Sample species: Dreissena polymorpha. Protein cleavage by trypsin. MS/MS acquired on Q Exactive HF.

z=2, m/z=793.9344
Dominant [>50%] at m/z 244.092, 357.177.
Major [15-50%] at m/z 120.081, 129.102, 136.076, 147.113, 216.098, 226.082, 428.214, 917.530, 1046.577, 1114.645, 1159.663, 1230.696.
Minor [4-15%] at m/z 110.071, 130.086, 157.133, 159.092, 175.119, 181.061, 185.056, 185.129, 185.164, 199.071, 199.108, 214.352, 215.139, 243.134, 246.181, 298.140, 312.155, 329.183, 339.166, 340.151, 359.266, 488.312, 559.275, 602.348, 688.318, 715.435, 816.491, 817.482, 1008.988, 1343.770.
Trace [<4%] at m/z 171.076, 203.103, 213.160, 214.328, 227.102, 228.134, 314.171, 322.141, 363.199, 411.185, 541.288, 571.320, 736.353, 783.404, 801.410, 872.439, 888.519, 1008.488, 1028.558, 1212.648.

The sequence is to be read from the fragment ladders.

Precursor m/z 793.9344 at 2+ works out to 1585.854 Da neutral mass.

From the C-terminus, the y series, with water plus one proton (19.018) as its origin:
y1 147.113: +128.095 = K
y2 246.181: +99.068 = V
y3 359.266: +113.085 = L/I
y4 488.312: +129.046 = E
y5 602.348: +114.036 = N
y6 715.435: +113.087 = L/I
y7 816.491: +101.056 = T
y8 917.530: +101.039 = T
y9 1046.577: +129.047 = E
y10 1159.663: +113.086 = L/I
y11 1230.696: +71.033 = A
y12 1343.770: +113.074 = L/I
The gap from the last y ion to the whole peptide (MH+) is 243.09, which corresponds to a gap that may be D + Q, or E + N, or G + W (this step gives no order)

b series, N-terminal residue first, counted from a proton (1.007):
b2 244.092: +243.085 = a gap that may be D + Q, or E + N, or G + W (this step gives no order)
b3 357.177: +113.085 = L/I
b4 428.214: +71.037 = A
b? 872.439: +444.225 = a gap (residues unknown)

The steps fix (243.085 Da)LALETTLNELVK, where a mass stands for residues that they leave open. L is written for L/I.

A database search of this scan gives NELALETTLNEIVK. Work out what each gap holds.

The gap of 243.085 is NE, calculated 243.086.
Calculated mass 1585.856 Da; observed 1585.854 Da.

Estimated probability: 99%
Assigned peaks: 129.102 (y(1)-H2O) | 130.086 (y(1)-NH3) | 147.113 (y(1)) | 157.133 (LA-CO internal) | 185.129 (LA internal) | 185.164 (IV-CO internal) | 203.103 (TT internal) | 213.160 (IV internal) | 215.139 (TL internal) | 216.098 (a(2)) | 226.082 (b(2)-H2O) | 228.134 (LN internal) | 243.134 (EL internal) | 244.092 (b(2)) | 246.181 (y(2)) | 314.171 (ELA internal) | 329.183 (a(3)) | 339.166 (b(3)-H2O) | 340.151 (b(3)-NH3) | 357.177 (b(3)) | 359.266 (y(3)) | 411.185 (b(4)-NH3) | 428.214 (b(4)) | 488.312 (y(4)) | 571.320 (y(10)-H2O 2+) | 602.348 (y(5)) | 715.435 (y(6)) | 816.491 (y(7)) | 872.439 (b(8)) | 917.530 (y(8)) | 1028.558 (y(9)-H2O) | 1046.577 (y(9)) | 1159.663 (y(10)) | 1230.696 (y(11)) | 1343.770 (y(12))